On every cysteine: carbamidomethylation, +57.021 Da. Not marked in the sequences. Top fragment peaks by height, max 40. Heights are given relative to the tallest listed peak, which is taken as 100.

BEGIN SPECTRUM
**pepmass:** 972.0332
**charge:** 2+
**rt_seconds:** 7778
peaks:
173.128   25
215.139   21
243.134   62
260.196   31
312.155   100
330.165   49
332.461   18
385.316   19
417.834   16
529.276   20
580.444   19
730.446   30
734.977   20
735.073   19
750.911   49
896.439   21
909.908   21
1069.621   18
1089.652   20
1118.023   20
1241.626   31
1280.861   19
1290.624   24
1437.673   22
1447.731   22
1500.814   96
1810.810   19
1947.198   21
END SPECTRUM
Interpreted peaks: 260.20 -> y(2), 730.45 -> y(7), 1500.81 -> y(14), 750.91 -> y(14)++, 243.13 -> b(2), 330.17 -> b(3), 312.16 -> b(3)-H2O, 215.14 -> a(2), 529.28 -> int PGFNI
First choice: LESIPGFNINQSAAQILK
Confidence in the match: fairly high
Other possibilities: none close
Modified residues: none; Calculated mass: 1942.0524 Da; Intensity explained: 54%; Source protein: Thymidine phosphorylase (TYMP, A0A671W9R7); Position in protein: 182-199; Organism: Sparus aurata; Precursor neutral mass: 1942.052 Da; Stretches of unproven order: L1-E2, P5-Q11, S12-I16, L17-K18

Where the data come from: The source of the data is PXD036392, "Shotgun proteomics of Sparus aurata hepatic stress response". organism=Sparus aurata. Experimental condition: material: liver; trial: hypoxia; time: 48 h. The digesting enzyme was trypsin. Instrument used: Q Exactive.